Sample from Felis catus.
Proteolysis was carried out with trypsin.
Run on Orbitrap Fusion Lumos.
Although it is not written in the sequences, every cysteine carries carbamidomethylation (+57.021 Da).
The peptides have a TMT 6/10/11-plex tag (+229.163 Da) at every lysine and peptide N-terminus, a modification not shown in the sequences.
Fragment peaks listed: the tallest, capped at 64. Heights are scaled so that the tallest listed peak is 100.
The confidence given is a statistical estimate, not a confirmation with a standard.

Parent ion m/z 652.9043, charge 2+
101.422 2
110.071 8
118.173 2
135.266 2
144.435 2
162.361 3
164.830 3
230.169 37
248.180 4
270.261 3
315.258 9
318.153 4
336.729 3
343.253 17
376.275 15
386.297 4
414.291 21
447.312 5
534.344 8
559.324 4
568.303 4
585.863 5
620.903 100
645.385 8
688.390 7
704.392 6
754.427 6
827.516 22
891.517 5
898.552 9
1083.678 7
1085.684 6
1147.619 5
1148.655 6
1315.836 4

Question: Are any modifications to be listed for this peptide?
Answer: Yes, this peptide has oxidation on M4.

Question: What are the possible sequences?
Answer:
1) LAPM(ox)LSAK: confident

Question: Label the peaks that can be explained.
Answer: whole tag 230.169 | a1 315.258 | b1 343.253 | y1 376.275 | a2 386.297 | b2 414.291 | y2 447.312 | y3 534.344 | prec-CH4SO++ 620.903 | y6-CH4SO 827.516 | y6 891.517 | y7-CH4SO 898.552

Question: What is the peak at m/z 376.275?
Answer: m/z: 376.275 | Ion: y1 | Description: the last residue (K), charge 1+

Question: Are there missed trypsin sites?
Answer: No missed cleavages.